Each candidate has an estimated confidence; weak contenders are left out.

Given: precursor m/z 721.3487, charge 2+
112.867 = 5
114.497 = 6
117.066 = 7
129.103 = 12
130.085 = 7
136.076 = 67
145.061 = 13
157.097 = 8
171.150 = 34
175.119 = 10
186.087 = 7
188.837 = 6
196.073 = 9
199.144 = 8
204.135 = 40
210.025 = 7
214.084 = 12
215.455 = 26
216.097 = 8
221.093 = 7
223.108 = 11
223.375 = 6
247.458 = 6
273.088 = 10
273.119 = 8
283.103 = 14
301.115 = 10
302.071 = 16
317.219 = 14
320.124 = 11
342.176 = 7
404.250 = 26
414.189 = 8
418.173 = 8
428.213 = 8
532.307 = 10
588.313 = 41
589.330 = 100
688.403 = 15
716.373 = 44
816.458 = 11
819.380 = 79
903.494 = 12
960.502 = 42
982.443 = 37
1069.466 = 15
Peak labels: a2 (117.066) | y1-H2O (129.103) | y1-NH3 (130.085) | imm Y (136.076) | b2 (145.061) | internal VG (157.097) | internal GGA (186.087) | y2 (204.135) | b3-H2O (214.084) | internal SGA (216.097) | internal YG (221.093) | internal GSGA (273.119) | b4-H2O (301.115) | y3 (317.219) | y4 (404.250) | y6 (532.307) | y7 (589.330) | y8 (688.403) | y10 (816.458) | y11 (903.494) | y12 (960.502)
Match: GSSSYGSGAVGGASLGK
Confidence: very strong
Other contenders: n/a
Mods: none
Chemical formula: C59H96N18O24
Calculated mass: 1440.6845 Da
Cleavages seen: 10 of 16
Observed mass: 1440.683 Da
Termini: one end was not made by the enzyme
Residues the ladder does not order: G1-S2, S3-Y5, G8-A9, G12-A13, G16-K17

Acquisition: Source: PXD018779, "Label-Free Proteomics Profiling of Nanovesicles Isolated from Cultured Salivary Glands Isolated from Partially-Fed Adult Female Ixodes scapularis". The material is from Ixodes scapularis. The protein sample was treated with trypsin for digestion. MS/MS acquired on Q Exactive HF.